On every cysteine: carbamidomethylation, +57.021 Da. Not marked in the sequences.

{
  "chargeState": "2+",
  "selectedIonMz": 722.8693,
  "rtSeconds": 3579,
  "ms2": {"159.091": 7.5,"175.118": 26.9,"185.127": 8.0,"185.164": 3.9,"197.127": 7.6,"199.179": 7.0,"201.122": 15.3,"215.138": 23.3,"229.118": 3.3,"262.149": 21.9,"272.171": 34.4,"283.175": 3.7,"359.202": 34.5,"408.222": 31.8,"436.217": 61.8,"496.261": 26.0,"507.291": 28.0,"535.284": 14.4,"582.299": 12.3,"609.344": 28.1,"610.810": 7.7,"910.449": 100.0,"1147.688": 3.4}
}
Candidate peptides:
  [Gln->pyro-Glu]-QLGPGVWDIHSPR | 0.99
Molecular formula: C66H97N19O18
Calculated mass: 1443.7259 Da
Mass error: -1.3 ppm
Bond coverage: 9 of 12
Fragment annotation: {"159.09": "imm(W)", "175.12": "y1", "197.13": "a2", "201.12": "internal-DI-CO", "229.12": "internal-DI", "272.17": "y2", "359.20": "y3", "408.22": "a5", "436.22": "b5", "496.26": "y4", "507.29": "a6", "535.28": "b6", "582.30": "y10++", "609.34": "y5", "610.81": "y11++", "910.45": "y7"}

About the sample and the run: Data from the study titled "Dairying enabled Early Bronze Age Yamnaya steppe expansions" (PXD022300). Sample details: organism: Homo sapiens; material: dental calculus (ancient). Proteins were digested with trypsin. The peptides were measured on Q Exactive HF.